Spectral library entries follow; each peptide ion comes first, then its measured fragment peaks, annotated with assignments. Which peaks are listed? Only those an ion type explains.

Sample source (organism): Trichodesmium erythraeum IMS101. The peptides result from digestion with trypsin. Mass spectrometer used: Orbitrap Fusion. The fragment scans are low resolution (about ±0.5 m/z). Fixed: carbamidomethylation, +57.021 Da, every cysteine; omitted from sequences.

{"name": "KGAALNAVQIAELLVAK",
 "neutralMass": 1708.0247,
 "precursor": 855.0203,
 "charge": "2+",
 "mass_to_charge": [1019.46,1166.61,519.29,218.14,1167.61,725.40,555.28,317.23,441.29,483.77,328.19,966.52,413.25,200.13,538.23,1279.66,430.26,967.62,543.33,1083.63,984.62,147.06,626.33,743.47,537.21,1280.68],
 "y": [100,50,41,33,33,31,29,27,25,24,22,22,21,21,20,19,18,17,15,15,14,14,14,14,13,13],
 "ion": ["b11-H2O","b12","b11^2","y2","b12 13C","b8","b6","y3","b5","b10^2 or y9-H2O^2","b4","b10","a5 or y4-NH3","y2-H2O","b6-NH3","b13","y4","b10 13C","y5","y10","y9","y1","b7","y7","b6-H2O","b13 13C"]}
Certainty: 0.99